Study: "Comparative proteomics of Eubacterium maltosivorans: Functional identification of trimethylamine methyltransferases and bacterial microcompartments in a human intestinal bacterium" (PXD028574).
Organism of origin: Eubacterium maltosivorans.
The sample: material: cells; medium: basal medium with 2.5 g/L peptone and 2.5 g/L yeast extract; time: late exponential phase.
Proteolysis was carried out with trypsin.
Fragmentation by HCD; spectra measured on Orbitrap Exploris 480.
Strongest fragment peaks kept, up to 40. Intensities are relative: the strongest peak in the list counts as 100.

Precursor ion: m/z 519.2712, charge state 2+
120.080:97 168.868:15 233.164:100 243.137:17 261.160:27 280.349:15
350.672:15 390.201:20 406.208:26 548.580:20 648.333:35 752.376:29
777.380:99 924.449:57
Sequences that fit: {"LFEIEMQK": 0.99}
Formula: C47H76N10O14S | Precursor mass error: +1.5 ppm | Protein: Peptide chain release factor 1 (prfA, A0A4P9CC54) | Location: 277-284 | Residues the ladder does not order: I4-E5, M6-K8
Interpreted peaks:
m/z 120.080: F immonium
m/z 233.164: a2
m/z 261.160: b2
m/z 390.201: b3
m/z 406.208: y3
m/z 648.333: y5
m/z 777.380: y6
m/z 924.449: y7